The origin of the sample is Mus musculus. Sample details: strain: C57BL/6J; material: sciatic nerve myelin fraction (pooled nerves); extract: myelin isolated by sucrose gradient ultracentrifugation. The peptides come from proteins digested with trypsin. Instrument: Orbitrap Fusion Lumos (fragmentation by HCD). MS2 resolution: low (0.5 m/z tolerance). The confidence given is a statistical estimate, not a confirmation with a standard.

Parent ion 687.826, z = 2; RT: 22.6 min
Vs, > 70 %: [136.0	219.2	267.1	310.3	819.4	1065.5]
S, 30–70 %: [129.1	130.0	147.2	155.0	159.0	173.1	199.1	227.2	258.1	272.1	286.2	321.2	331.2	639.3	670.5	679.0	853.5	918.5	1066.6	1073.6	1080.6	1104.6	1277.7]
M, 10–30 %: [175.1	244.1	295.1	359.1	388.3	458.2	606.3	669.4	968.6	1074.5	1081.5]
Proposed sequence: PGFGYGGRASDYK
ID confidence: 0.99
Not ruled out: none in contention
Share of listed intensity explained: 34%
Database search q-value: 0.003
Observed mass: 1373.637 Da
Order not fixed by the main ion series: G2-F3, G6-D11
Interpreted peaks:
136.0 → Imm-Y
147.2 → y1+
310.3 → y2+
359.1 → b4+
639.3 → y12++
679.0 → prec-H2O++
853.5 → y8+
1065.5 → b11+
1066.6 → b11+ 13C
1073.6 → y10+
1074.5 → y10+ 13C
1277.7 → y12+